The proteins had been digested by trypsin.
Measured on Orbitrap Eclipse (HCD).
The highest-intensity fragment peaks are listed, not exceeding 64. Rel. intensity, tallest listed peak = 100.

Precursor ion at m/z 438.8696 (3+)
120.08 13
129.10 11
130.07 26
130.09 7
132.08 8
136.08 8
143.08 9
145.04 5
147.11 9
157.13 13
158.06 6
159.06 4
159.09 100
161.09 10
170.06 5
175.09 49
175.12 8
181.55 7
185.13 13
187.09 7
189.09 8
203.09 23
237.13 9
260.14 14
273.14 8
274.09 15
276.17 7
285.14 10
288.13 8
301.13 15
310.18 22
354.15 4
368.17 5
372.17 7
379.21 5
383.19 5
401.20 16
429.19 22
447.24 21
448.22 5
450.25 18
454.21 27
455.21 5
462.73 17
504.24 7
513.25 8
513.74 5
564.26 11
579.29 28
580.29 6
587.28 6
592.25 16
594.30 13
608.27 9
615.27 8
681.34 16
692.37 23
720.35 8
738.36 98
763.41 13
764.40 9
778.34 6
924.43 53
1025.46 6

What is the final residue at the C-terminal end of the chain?
That is lysine (K).

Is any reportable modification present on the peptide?
No, nothing to report.

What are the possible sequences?
VCSTWGSFHYK, very high, 99%

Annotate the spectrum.
147.11	y(1)
310.18	y(2)
447.24	y(3)
594.30	y(4)
681.34	y(5)
738.36	y(6)
924.43	y(7)
462.73	y(7)²⁺
1025.46	y(8)
513.25	y(8)²⁺
608.27	y(10)²⁺
203.09	b(2)
129.10	y(1)-H2O
130.09	y(1)-NH3
720.35	y(6)-H2O
454.21	y(7)-NH3²⁺
504.24	y(8)-H2O²⁺
175.09	a(2)
161.09	internal-ST-CO
189.09	internal-ST
260.14	internal-TW-CO
273.14	internal-HY-CO
285.14	internal-FH
288.13	internal-TW
301.13	internal-HY
372.17	internal-SFH
429.19	internal-GSFH
120.08	imm(F)
136.08	imm(Y)
159.09	imm(W)

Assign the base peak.
m/z 159.09 is labelled imm(W), which refers to the immonium ion of tryptophan.

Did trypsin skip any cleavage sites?
None.

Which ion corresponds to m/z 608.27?
The peak at m/z 608.27 is assigned to y(10)²⁺, which represents the last 10 residues (CSTWGSFHYK), charge 2+.